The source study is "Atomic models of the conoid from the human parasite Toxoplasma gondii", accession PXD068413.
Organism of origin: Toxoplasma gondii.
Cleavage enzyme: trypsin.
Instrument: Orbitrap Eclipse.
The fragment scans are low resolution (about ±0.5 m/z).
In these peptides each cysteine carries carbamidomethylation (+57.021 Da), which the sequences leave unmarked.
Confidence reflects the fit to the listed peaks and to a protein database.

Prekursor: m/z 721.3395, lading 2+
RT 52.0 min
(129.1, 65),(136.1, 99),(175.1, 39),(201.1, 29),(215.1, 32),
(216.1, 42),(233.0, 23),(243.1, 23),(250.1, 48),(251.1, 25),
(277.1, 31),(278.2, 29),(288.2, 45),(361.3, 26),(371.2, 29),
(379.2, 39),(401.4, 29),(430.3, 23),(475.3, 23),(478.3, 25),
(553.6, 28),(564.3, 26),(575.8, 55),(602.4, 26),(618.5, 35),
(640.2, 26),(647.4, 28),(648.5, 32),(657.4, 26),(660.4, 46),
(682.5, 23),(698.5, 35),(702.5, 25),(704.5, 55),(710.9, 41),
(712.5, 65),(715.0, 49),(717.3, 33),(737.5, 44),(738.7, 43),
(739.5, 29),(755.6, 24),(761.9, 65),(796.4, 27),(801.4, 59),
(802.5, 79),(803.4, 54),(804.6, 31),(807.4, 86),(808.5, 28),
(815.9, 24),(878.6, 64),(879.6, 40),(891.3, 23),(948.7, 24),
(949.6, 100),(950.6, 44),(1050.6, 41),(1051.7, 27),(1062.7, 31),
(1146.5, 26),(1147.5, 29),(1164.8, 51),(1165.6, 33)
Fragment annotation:
175.1,y1
288.2,y2
660.4,y5
807.4,y6
878.6,y7
949.6,y8
1050.6,y9
1164.8,y10
564.3,b5
1147.5,y10-NH3
250.1,a2
475.3,b4-H2O or y8++
712.5,p-H2O++
136.1,imm Y
808.5,y6 isotope
879.6,y7 isotope
950.6,y8 isotope
1051.7,y9 isotope
1165.6,y10 isotope
Interpretation: NYNTAAFEQDLR (high)
PTMs: none; Molecular formula: C62H92N18O22; Precursor error: +0.8 ppm; Explained intensity: 37%; Bonds covered: 8 of 11; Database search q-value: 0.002; From protein: Dynein heavy chain, cytoplasmic (TGME49_294550, S8FCG7); Protein's organism: Toxoplasma gondii; Measured neutral mass: 1440.664 Da